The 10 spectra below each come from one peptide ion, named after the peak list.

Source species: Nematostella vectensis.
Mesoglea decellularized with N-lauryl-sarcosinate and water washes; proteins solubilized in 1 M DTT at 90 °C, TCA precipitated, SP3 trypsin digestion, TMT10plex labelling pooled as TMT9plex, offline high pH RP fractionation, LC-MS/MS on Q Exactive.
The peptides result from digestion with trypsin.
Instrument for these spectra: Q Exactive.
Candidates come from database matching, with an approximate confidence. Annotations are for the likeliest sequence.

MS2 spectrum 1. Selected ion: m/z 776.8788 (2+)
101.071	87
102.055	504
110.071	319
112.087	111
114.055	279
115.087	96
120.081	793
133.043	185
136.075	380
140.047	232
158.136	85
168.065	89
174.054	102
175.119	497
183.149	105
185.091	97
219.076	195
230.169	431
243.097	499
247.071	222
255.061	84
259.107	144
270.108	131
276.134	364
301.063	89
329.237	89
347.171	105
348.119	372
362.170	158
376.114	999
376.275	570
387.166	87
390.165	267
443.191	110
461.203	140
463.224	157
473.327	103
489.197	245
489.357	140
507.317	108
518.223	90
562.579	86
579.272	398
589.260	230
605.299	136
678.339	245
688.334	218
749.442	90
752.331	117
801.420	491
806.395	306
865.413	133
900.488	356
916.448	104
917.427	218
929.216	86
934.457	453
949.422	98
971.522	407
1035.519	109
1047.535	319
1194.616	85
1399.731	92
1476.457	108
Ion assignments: 175.119: y1+ | 463.224: y5+ | 605.299: y7+ | 752.331: y8+ | 865.413: y9+ | 1035.519: y11+ | 114.055: b1+ | 243.097: b2+ | 390.165: b3+ | 518.223: b4+ | 589.260: b5+ | 688.334: b6+ | 801.420: b7+ | 900.488: y10-CH4SO+ | 971.522: y11-CH4SO+ | 362.170: a3+ | 347.171: int. FQA | 101.071: imm. Q | 102.055: imm. E | 112.087: imm. R-NH3 | 120.081: imm. F
ID: [Acetyl]-AEFQAVIM[Oxidation]AAGSGSR, 0.99

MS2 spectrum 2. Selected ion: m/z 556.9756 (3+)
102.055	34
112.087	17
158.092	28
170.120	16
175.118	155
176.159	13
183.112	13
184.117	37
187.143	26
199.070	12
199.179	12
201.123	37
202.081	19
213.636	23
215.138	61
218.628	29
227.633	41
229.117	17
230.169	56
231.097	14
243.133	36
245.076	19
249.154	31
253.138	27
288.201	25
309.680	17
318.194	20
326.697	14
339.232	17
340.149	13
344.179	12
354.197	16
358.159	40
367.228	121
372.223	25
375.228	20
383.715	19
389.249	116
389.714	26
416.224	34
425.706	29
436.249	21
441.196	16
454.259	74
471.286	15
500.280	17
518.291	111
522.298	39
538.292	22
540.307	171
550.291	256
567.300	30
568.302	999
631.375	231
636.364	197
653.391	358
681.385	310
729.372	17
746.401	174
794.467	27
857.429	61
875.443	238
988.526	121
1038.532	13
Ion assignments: 175.118: y1+ | 288.201: y2+ | 389.249: y3+ | 518.291: y4+ | 631.375: y5+ | 746.401: y6+ | 875.443: y7+ | 988.526: y8+ | 367.228: b1+ | 184.117: b1++ | 454.259: b2+ | 227.633: b2++ | 568.302: b3+ | 681.385: b4+ | 794.467: b5+ | 1038.532: b7+ | 158.092: y1-NH3+ | 372.223: y3-NH3+ | 500.280: y4-H2O+ | 729.372: y6-NH3+ | 857.429: y7-H2O+ | 436.249: b2-H2O+ | 218.628: b2-H2O++ | 550.291: b3-H2O+ | 339.232: a1+ | 540.307: a3+ | 653.391: a4+ | 187.143: int. TL-CO | 201.123: int. DL-CO | 202.081: int. SN | 215.138: int. TL | 229.117: int. DL | 231.097: int. ET | 243.133: int. LE | 245.076: int. ED | 340.149: int. LED-H2O | 344.179: int. LET | 358.159: int. LED | 102.055: imm. E | 112.087: imm. R-NH3 | 230.169: cleaved tag
ID: [TMT6plex]-HSNILEDLETLR, 0.99

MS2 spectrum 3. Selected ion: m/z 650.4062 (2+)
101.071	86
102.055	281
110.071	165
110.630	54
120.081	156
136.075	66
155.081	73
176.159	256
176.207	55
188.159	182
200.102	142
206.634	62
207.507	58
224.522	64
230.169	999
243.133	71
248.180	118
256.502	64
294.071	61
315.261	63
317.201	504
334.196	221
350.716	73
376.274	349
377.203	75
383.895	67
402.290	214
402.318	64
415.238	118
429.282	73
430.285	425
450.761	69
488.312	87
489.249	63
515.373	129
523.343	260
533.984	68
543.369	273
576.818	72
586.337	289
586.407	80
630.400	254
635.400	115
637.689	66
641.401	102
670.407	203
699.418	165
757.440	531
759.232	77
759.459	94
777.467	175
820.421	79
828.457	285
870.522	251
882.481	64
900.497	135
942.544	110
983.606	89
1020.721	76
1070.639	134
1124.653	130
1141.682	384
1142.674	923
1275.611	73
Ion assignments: 376.274: y1+ | 523.343: y2+ | 670.407: y3+ | 757.440: y4+ | 870.522: y5+ | 983.606: y6+ | 317.201: b1+ | 430.285: b2+ | 543.369: b3+ | 630.400: b4+ | 777.467: b5+ | 759.459: b5-H2O+ | 402.290: a2+ | 515.373: a3+ | 641.401: p-H2O++ | 120.081: imm. F | 230.169: cleaved tag
ID: [TMT6plex]-SLLSFFK[TMT6plex], 0.99

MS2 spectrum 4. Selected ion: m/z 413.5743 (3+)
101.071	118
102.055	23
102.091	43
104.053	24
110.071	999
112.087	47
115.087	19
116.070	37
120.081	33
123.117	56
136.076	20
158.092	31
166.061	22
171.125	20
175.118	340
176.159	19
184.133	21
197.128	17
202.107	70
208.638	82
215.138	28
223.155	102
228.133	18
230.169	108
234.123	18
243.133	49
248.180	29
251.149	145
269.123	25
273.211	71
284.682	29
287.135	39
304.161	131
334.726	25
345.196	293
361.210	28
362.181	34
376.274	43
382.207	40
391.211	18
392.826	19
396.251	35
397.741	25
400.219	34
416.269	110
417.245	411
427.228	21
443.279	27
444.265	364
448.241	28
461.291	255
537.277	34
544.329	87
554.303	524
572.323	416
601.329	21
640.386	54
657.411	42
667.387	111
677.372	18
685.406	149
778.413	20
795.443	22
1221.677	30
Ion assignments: 175.118: y1+ | 304.161: y2+ | 417.245: y3+ | 554.303: y4+ | 667.387: y5+ | 795.443: y6+ | 345.196: b1+ | 444.265: b2+ | 572.323: b3+ | 685.406: b4+ | 158.092: y1-NH3+ | 287.135: y2-NH3+ | 400.219: y3-NH3+ | 537.277: y4-NH3+ | 778.413: y6-NH3+ | 416.269: a2+ | 544.329: a3+ | 657.411: a4+ | 215.138: int. LE-CO | 223.155: int. LH-CO | 228.133: int. VQ | 243.133: int. LE | 251.149: int. LH | 101.071: imm. Q | 102.055: imm. E | 110.071: imm. H | 112.087: imm. R-NH3 | 230.169: cleaved tag
ID: [TMT6plex]-DVQLHLER, 0.99

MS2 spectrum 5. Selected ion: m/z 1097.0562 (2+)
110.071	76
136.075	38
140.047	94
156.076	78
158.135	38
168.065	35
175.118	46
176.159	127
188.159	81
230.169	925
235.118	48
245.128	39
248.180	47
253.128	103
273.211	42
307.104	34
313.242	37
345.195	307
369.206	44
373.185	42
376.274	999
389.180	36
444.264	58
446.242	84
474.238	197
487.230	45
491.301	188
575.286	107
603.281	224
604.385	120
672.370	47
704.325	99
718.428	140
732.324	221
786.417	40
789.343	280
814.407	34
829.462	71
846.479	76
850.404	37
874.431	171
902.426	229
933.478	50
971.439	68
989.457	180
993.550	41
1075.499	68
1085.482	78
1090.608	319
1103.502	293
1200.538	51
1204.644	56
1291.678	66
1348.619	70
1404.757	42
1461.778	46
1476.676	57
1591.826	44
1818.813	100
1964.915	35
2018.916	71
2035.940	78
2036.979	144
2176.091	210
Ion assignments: 376.274: y1+ | 491.301: y2+ | 604.385: y3+ | 718.428: y4+ | 846.479: y5+ | 993.550: y6+ | 1090.608: y7+ | 1204.644: y8+ | 1291.678: y9+ | 1404.757: y10+ | 1461.778: y11+ | 345.195: b1+ | 474.238: b2+ | 603.281: b3+ | 732.324: b4+ | 789.343: b5+ | 902.426: b6+ | 989.457: b7+ | 1103.502: b8+ | 829.462: y5-NH3+ | 971.439: b7-H2O+ | 1085.482: b8-H2O+ | 446.242: a2+ | 575.286: a3+ | 704.325: a4+ | 874.431: a6+ | 1075.499: a8+ | 245.128: int. PF | 373.185: int. PFQ | 487.230: int. NPFQ | 230.169: cleaved tag
ID: [TMT6plex]-DEEEGLSNPFQNLDK[TMT6plex], 0.99

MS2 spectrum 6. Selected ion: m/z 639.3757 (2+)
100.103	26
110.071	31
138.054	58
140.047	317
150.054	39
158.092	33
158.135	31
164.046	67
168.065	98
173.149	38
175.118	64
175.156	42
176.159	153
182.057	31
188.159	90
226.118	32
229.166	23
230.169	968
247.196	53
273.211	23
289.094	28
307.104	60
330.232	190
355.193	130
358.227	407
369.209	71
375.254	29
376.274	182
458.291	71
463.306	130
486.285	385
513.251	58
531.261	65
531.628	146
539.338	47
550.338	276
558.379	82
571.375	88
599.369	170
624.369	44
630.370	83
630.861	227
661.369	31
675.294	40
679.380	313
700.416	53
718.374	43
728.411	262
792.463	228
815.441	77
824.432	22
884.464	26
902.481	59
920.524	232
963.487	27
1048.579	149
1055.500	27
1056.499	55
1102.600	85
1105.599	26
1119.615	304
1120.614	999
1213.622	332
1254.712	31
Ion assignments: 376.274: y1+ | 463.306: y2+ | 550.338: y3+ | 679.380: y4+ | 792.463: y5+ | 920.524: y6+ | 358.227: b1+ | 486.285: b2+ | 599.369: b3+ | 728.411: b4+ | 815.441: b5+ | 902.481: b6+ | 661.369: y4-H2O+ | 884.464: b6-H2O+ | 330.232: a1+ | 458.291: a2+ | 571.375: a3+ | 700.416: a4+ | 630.370: p-H2O++ | 630.861: p-NH3++ | 230.169: cleaved tag
ID: [TMT6plex]-QQIESSK[TMT6plex], 0.99

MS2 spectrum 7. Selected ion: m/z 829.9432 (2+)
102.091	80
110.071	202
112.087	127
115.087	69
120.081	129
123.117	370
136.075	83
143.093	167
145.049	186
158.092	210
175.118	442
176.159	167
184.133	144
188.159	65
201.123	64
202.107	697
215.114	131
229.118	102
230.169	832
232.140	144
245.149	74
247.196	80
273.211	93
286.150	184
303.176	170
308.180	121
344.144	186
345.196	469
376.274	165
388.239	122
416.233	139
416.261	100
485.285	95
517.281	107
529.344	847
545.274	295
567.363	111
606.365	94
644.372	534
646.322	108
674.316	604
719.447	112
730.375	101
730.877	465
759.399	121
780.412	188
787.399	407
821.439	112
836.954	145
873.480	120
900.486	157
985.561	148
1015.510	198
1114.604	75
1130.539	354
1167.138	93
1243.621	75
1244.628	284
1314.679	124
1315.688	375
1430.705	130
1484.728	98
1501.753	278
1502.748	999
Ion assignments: 175.118: y1+ | 232.140: y2+ | 303.176: y3+ | 416.261: y4+ | 529.344: y5+ | 644.372: y6+ | 759.399: y7+ | 985.561: y9+ | 1114.604: y10+ | 1314.679: y12+ | 345.196: b1+ | 416.233: b2+ | 545.274: b3+ | 674.316: b4+ | 787.399: b5+ | 900.486: b6+ | 1015.510: b7+ | 1130.539: b8+ | 1243.621: b9+ | 158.092: y1-NH3+ | 215.114: y2-NH3+ | 286.150: y3-NH3+ | 388.239: a2+ | 517.281: a3+ | 646.322: a4+ | 201.123: int. ID-CO | 229.118: int. ID | 344.144: int. IDD | 112.087: imm. R-NH3 | 230.169: cleaved tag
ID: [TMT6plex]-DAEEIIDDLIAGR, 0.99

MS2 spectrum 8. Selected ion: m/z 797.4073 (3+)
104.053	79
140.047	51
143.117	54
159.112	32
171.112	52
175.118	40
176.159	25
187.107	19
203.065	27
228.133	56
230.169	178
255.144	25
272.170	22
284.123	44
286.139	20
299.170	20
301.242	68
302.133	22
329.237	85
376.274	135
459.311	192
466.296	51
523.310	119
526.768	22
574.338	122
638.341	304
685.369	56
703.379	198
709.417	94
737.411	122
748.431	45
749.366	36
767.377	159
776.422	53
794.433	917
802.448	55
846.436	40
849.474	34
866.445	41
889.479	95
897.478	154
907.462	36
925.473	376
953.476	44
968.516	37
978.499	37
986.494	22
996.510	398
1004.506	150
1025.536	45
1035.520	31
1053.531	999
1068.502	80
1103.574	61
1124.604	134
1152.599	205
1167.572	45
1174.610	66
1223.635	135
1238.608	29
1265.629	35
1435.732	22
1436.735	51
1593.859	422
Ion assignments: 376.274: y1+ | 767.377: y4+ | 866.445: y5+ | 953.476: y6+ | 1068.502: y7+ | 1167.572: y8+ | 1238.608: y9+ | 329.237: b1+ | 466.296: b2+ | 638.341: b4+ | 737.411: b5+ | 794.433: b6+ | 925.473: b7+ | 996.510: b8+ | 1053.531: b9+ | 1152.599: b10+ | 1223.635: b11+ | 459.311: y2-CH4SO+ | 574.338: y3-CH4SO+ | 703.379: y4-CH4SO+ | 749.366: y4-H2O+ | 802.448: y5-CH4SO+ | 889.479: y6-CH4SO+ | 1004.506: y7-CH4SO+ | 1103.574: y8-CH4SO+ | 1174.610: y9-CH4SO+ | 776.422: b6-H2O+ | 907.462: b7-H2O+ | 978.499: b8-H2O+ | 1035.520: b9-H2O+ | 301.242: a1+ | 709.417: a5+ | 897.478: a7+ | 968.516: a8+ | 1025.536: a9+ | 1124.604: a10+ | 143.117: int. VA-CO | 159.112: int. SV-CO | 171.112: int. VA | 187.107: int. SV | 203.065: int. DS | 228.133: int. AGV | 284.123: int. VDS-H2O | 286.139: int. AVD | 299.170: int. AGVA | 302.133: int. VDS | 104.053: imm. M | 230.169: cleaved tag
ID: [TMT6plex]-VHGDVGMAGVAVDSVEDM[Oxidation]K[TMT6plex], 0.99

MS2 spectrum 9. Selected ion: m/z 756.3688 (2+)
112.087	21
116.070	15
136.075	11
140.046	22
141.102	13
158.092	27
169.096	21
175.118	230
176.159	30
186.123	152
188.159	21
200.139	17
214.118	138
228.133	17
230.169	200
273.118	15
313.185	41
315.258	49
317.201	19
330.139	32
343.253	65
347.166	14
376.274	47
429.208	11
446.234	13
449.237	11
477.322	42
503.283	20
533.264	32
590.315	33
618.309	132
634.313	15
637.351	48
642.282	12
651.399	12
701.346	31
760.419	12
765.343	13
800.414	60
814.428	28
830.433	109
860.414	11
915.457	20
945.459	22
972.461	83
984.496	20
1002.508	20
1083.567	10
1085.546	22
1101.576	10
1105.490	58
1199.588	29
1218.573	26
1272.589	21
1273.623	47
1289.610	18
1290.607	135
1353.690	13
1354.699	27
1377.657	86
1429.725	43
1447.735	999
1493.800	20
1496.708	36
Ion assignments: 175.118: y1+ | 347.166: y3+ | 446.234: y4+ | 533.264: y5+ | 634.313: y6+ | 343.253: b1+ | 503.283: b2+ | 618.309: b3+ | 765.343: b4+ | 158.092: y1-NH3+ | 273.118: y2-NH3+ | 330.139: y3-NH3+ | 429.208: y4-NH3+ | 830.433: y8-CH4SO+ | 945.459: y9-CH4SO+ | 1105.490: y10-CH4SO+ | 701.346: b4-CH4SO+ | 814.428: b5-CH4SO+ | 860.414: b5-H2O+ | 1002.508: b7-CH4SO+ | 1101.576: b8-CH4SO+ | 1273.623: b10-CH4SO+ | 315.258: a1+ | 590.315: a3+ | 112.087: imm. R-NH3 | 230.169: cleaved tag
ID: [TMT6plex]-LC[Carbamidomethyl]DM[Oxidation]LTSVGDR, 0.90

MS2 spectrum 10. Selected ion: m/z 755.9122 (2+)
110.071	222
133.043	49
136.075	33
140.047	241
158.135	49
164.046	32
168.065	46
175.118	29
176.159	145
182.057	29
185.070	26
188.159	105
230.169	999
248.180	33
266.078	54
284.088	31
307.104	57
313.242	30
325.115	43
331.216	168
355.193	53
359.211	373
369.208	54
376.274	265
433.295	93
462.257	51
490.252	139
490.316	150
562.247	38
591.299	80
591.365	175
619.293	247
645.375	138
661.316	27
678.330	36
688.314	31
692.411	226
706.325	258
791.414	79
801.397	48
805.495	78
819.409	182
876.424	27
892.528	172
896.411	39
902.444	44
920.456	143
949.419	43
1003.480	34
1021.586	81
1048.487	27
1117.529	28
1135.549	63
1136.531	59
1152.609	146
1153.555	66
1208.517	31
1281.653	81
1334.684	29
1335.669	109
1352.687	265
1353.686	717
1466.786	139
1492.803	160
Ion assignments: 376.274: y1+ | 490.316: y2+ | 591.365: y3+ | 692.411: y4+ | 805.495: y5+ | 892.528: y6+ | 1152.609: y8+ | 359.211: b1+ | 490.252: b2+ | 619.293: b3+ | 706.325: b4+ | 819.409: b5+ | 920.456: b6+ | 1135.549: b8+ | 688.314: b4-H2O+ | 801.397: b5-H2O+ | 902.444: b6-H2O+ | 1117.529: b8-H2O+ | 331.216: a1+ | 462.257: a2+ | 591.299: a3+ | 678.330: a4+ | 791.414: a5+ | 230.169: cleaved tag
ID: [TMT6plex]-EMESLTTNK[TMT6plex], 0.99